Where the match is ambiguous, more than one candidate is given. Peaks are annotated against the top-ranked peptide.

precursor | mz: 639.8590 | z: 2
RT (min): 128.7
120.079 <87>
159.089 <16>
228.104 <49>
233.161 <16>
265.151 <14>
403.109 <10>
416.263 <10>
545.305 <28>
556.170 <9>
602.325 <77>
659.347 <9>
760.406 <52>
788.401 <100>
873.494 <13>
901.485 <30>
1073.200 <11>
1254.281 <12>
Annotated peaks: 265.15 (y2); 416.26 (b2); 545.31 (b3); 602.33 (b4); 788.40 (b5); 901.49 (b6); 760.41 (a5); 873.49 (a6); 120.08 (imm(F)); 159.09 (imm(W))
Suggested sequence: (tmt)-SVEGWILFV, almost certain, 99%
Elemental formula: C60[13C]4H96N11[15N]O15
Calculated monoisotopic mass: 1277.7223 Da
Precursor mass error: -14.7 ppm
Explained intensity: 79%
Backbone bonds with an ion: 6 of 8
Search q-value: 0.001
Neutral mass: 1277.703 Da
Peptide ends: one end was not made by the enzyme

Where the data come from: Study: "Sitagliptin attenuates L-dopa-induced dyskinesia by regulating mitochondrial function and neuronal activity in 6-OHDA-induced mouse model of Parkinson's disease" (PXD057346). The biological source of the sample is Mus musculus. Recorded for this sample: run type: fraction series; material: striatum; mixed conditions: vehicle + L-dopa and sitagliptin + L-dopa; fraction: fraction 07. Digest: trypsin. Mass spectrometer: Orbitrap Exploris 240. Fragmentation method: HCD.